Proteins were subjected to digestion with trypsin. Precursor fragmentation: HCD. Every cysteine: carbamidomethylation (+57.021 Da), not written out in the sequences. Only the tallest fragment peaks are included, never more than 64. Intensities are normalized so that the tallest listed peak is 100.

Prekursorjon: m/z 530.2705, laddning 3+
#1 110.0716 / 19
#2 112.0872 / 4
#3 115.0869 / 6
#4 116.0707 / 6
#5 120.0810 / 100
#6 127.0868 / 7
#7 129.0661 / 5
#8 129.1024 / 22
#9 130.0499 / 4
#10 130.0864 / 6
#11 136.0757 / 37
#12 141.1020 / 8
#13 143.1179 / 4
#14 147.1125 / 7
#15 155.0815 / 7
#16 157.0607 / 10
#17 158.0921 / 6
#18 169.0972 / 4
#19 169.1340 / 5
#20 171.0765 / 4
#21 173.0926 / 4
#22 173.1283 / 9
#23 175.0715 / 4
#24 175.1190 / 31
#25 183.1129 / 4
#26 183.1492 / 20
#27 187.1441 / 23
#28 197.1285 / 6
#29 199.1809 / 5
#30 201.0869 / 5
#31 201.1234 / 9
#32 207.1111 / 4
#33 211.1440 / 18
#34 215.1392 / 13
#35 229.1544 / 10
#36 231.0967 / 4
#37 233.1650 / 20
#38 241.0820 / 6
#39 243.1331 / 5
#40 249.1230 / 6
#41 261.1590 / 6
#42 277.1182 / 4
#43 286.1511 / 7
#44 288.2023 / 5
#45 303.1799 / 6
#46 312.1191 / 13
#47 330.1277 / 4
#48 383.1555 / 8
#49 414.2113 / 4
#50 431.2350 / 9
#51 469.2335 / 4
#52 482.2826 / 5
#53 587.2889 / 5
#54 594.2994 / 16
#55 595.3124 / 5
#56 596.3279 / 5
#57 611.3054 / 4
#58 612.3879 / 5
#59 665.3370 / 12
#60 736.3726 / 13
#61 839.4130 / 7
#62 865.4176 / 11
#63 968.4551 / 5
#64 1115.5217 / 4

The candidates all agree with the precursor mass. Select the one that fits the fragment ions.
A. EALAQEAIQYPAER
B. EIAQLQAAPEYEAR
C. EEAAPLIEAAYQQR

C
The number of matched b and y ions is 2 for A, 2 for B and 9 for C.

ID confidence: firm, 99%
Annotated peaks: immonium R-NH3 (112.0872), immonium Y (136.0757), y(1)-NH3 (158.0921), y(1) (175.1190), a(2) (231.0967), b(2)-H2O (241.0820), y(2)-NH3 (286.1511), y(2) (303.1799), b(3)-H2O (312.1191), b(3) (330.1277), b(4)-H2O (383.1555), y(3)-NH3 (414.2113), y(3) (431.2350), y(4) (594.2994), b(6) (611.3054), y(5) (665.3370), y(6) (736.3726), y(7) (865.4176)